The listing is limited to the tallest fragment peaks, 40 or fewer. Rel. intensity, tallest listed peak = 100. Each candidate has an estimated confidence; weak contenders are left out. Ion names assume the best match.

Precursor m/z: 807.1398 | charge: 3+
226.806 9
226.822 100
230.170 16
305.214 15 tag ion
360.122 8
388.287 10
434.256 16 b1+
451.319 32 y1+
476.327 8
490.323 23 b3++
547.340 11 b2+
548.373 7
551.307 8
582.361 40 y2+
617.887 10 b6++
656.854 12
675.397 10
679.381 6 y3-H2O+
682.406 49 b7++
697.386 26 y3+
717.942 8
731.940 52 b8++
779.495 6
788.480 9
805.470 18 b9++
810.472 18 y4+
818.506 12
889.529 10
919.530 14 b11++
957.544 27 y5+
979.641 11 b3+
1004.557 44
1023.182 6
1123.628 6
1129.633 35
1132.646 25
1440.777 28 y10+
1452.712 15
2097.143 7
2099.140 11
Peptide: (tmtpro)-EIK(tmtpro)PSAEVFLDMK(tmtpro)
Match probability: 99%
Lower-ranked matches: none close
Monoisotopic mass: 2418.4014 Da
Mass error: -1.6 ppm
Intensity explained: 51%
Bond coverage: 10 of 12
Source protein: D-alanyl-D-alanine dipeptidase (aad, Q6MJW2)
Residues whose order the peaks leave open: P4-A6

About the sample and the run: The biological material was derived from Bdellovibrio bacteriovorus HD100. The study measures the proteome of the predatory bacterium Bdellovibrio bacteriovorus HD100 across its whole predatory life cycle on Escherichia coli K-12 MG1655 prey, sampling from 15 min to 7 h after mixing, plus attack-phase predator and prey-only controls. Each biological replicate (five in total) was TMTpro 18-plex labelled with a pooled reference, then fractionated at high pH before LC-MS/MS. The sample: strain: HD100 and K-12 MG1655; material: cell pellet; genotype: wild type; medium: Ca/HEPES buffer. The sample was digested using trypsin. Recorded on Orbitrap Fusion Lumos.